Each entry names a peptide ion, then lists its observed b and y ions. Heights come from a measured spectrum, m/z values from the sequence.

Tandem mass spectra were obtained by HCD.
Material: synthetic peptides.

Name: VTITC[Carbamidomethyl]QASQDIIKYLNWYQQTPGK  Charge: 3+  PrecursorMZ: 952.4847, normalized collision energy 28
301.1870|999 (y3+)
201.1234|528 (b2+)
1271.6234|393 (y21++)
1121.5375|346 (y9+)
1221.0995|342 (y20++)
821.4152|324 (y7+)
1041.5364|297 (y17++)
1077.0549|295 (y18++)
415.2551|286 (b4+)
402.2347|285 (y4+)
1141.0842|276 (y19++)
1007.4945|270 (y8+)
658.3519|202 (y6+)
1397.6848|183 (y11+)
1234.6215|153 (y10+)
1328.1654|137 (y22++)
763.3936|132 (y12++)
530.2933|115 (y5+)
1104.4990|115 (b10+)
1525.7798|91 (y12+)
703.3444|91 (b6+)
1217.5830|85 (b11+)
774.3815|82 (b7+)
933.9911|80 (y15++)
204.1343|64 (y2+)
147.1128|60 (y1+)
876.4776|58 (y14++)
314.2074|55 (b3+)
1330.6671|54 (b12+)
819.9355|46 (y13++)

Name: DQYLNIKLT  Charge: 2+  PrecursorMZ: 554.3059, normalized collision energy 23
244.0928|999 (b2+)
864.5189|666 (y7+)
407.1561|386 (b3+)
701.4556|375 (y6+)
588.3715|372 (y5+)
361.2445|321 (y3+)
747.3672|255 (b6+)
233.1496|235 (y2+)
120.0655|209 (y1+)
988.5462|160 (b8+)
494.7767|146 (b8++)
520.2402|129 (b4+)
474.3286|112 (y4+)
875.4622|97 (b7+)
438.2347|77 (b7++)
634.2831|70 (b5+)
432.7631|59 (y7++)
496.7924|25 (y8++)
351.2314|2 (y6++)

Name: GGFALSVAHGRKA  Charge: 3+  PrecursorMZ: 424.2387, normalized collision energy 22
505.2987|999 (y10++)
469.7802|713 (y9++)
413.2381|263 (y8++)
578.8329|214 (y11++)
262.1186|135 (b3+)
333.1557|73 (b4+)
115.0502|39 (b2+)
369.7221|31 (y7++)
639.3685|24 (y6+)
568.3314|22 (y5+)
431.2725|22 (y4+)
320.1879|15 (y6++)
446.2398|13 (b5+)
825.4689|12 (y8+)
284.6693|11 (y5++)
527.2831|6 (b11++)
738.4370|5 (y7+)

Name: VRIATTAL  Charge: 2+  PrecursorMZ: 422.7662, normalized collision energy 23
713.4304|999 (b7+)
132.1019|536 (y1+)
642.3933|481 (b6+)
203.1390|228 (y2+)
541.3456|90 (b5+)
440.2980|51 (b4+)
357.2189|45 (b7++)
304.1867|42 (y3+)
321.7003|23 (b6++)
256.1768|16 (b2+)
369.2609|6 (b3+)
589.3555|5 (y6+)
271.1765|3 (b5++)
745.4567|2 (y7+)
476.2715|2 (y5+)

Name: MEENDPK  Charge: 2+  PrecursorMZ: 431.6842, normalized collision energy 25
244.1656|999 (y2+)
731.3206|456 (y6+)
602.2780|398 (y5+)
619.2028|306 (b5+)
261.0904|243 (b2+)
147.1128|51 (y1+)
390.1329|39 (b3+)

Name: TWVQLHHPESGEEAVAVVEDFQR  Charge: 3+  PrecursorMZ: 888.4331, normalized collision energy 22
886.4235|999 (b16++)
850.9050|973 (b15++)
801.3708|716 (b14++)
935.9578|702 (b17++)
963.4894|521 (y8+)
793.3839|483 (y6+)
892.4523|418 (y7+)
765.8522|290 (b13++)
985.4919|274 (b18++)
694.3155|253 (y5+)
1062.5579|188 (y9+)
1188.5825|153 (y21++)
1107.5267|115 (b20++)
565.2729|110 (y4+)
881.4182|105 (y16++)
1050.0133|64 (b19++)
1018.4771|48 (y18++)
701.3309|48 (b12++)
1075.0190|43 (y19++)
175.1190|38 (y1+)
288.1343|38 (b2+)
564.7829|33 (b9++)

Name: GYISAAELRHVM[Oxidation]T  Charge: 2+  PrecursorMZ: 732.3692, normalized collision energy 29
1130.5623|999 (y10+)
221.0921|682 (b2+)
972.4931|672 (y8+)
565.7848|615 (y10++)
622.3268|573 (y11++)
672.8401|538 (b12++)
1043.5303|424 (y9+)
901.4560|377 (y7+)
334.1761|371 (b3+)
267.1009|349 (y2+)
599.3224|341 (b11++)
772.4134|315 (y6+)
549.7881|312 (b10++)
659.3293|245 (y5+)
1098.5691|239 (b10+)
421.2082|230 (b4+)
961.5101|221 (b9+)
1197.6375|214 (b11+)
503.2282|159 (y4+)
1243.6464|128 (y11+)
522.2687|125 (y9++)
366.1693|124 (y3+)
563.2824|91 (b6+)
492.2453|81 (b5+)
486.7502|75 (y8++)
703.8585|53 (y12++)
692.3250|46 (b7+)
805.4091|24 (b8+)
481.2587|18 (b9++)
451.2317|14 (y7++)
120.0655|11 (y1+)

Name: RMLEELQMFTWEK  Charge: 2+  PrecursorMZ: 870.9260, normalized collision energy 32
900.4608|999 (b7+)
1279.6173|988 (b10+)
1031.5012|928 (b8+)
147.1128|789 (y1+)
462.2347|781 (y3+)
276.1554|680 (y2+)
1178.5697|654 (b9+)
563.2824|584 (y4+)
659.3181|463 (b5+)
1465.6967|429 (b11+)
710.3508|362 (y5+)
640.3123|349 (b10++)
772.4022|325 (b6+)
1594.7393|251 (b12+)
530.2755|249 (b4+)
841.3913|221 (y6+)
450.7340|203 (b7++)
386.7047|117 (b6++)
516.2543|114 (b8++)
1082.5339|107 (y8+)

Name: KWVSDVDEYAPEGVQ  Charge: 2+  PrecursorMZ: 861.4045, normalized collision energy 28
529.2617|999 (y5+)
1193.5474|892 (b10+)
147.0764|570 (y1+)
1122.5103|251 (b9+)
600.2988|238 (y6+)
959.4469|116 (b8+)
246.1448|106 (y2+)
830.4043|102 (b7+)
715.3774|94 (b6+)
738.8357|85 (b13++)
303.1663|67 (y3+)
414.2500|67 (b3+)
788.3699|65 (b14++)
1476.6642|54 (b13+)
597.2773|46 (b10++)
616.3090|36 (b5+)
561.7587|30 (b9++)

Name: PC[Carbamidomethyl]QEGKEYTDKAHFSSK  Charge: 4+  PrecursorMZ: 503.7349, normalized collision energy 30
638.9598|999 (y16+++)
592.2908|769 (y10++)
499.9159|558 (y13+++)
656.8120|548 (y11++)
402.7218|468 (y7++)
468.2453|443 (y4+)
515.1918|407 (b4+)
510.7591|392 (y9++)
303.1557|391 (y5++)
676.3413|384 (y6+)
258.0907|369 (b2+)
415.1791|304 (b7++)
147.1128|269 (y1+)
604.7480|265 (b10++)
338.6743|216 (y6++)
622.6089|215 (b16+++)
321.1768|205 (y3+)
515.5648|198 (b13+++)
234.1448|195 (y2+)
585.6163|171 (y15+++)
226.1186|170 (y6+++)
386.1493|161 (b3+)
496.7108|152 (b8++)
704.3141|143 (b12++)
460.2352|133 (y8++)
700.3083|119 (b6+)
749.3702|115 (y13++)
572.2133|115 (b5+)
564.5876|95 (b14+++)
1020.5109|74 (y9+)
395.1963|73 (y10+++)
668.7955|69 (b11++)
350.6578|67 (b6++)
438.2104|66 (y11+++)
469.8785|63 (b12+++)

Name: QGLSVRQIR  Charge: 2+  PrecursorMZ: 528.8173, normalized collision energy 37
175.1190|999 (y1+)
186.0873|263 (b2+)
416.2616|197 (y3+)
882.5156|153 (b8+)
288.2030|148 (y2+)
769.4315|129 (b7+)
299.1714|103 (b3+)
641.3729|93 (b6+)
464.7880|58 (y8++)
379.7352|57 (y6++)
436.2773|54 (y7++)
758.4631|43 (y6+)
441.7614|37 (b8++)
385.2194|37 (b7++)
572.3627|31 (y4+)

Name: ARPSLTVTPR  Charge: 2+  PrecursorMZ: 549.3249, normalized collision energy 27
870.5043|999 (y8+)
228.1455|619 (b2+)
435.7558|379 (y8++)
826.4781|266 (b8+)
175.1190|85 (y1+)
272.1717|81 (y2+)
573.3355|74 (y5+)
725.4304|72 (b7+)
686.4196|51 (y6+)
513.8063|38 (y9++)
373.2194|35 (y3+)
773.4516|31 (y7+)
626.3621|26 (b6+)
472.2878|23 (y4+)
525.3143|16 (b5+)
923.5309|13 (b9+)

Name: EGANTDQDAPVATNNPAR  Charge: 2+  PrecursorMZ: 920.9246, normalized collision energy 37
939.5007|999 (y9+)
1010.5378|434 (y10+)
743.3795|260 (y7+)
1125.5647|212 (y11+)
343.2088|190 (y3+)
672.3423|182 (y6+)
175.1190|170 (y1+)
1253.6233|129 (y12+)
1368.6503|114 (y13+)
571.2947|86 (y5+)
457.2518|79 (y4+)
187.0713|67 (b2+)
842.4479|51 (y8+)
1469.6979|50 (y14+)
258.1085|32 (b3+)
372.1514|29 (b4+)
588.2260|23 (b6+)
473.1991|19 (b5+)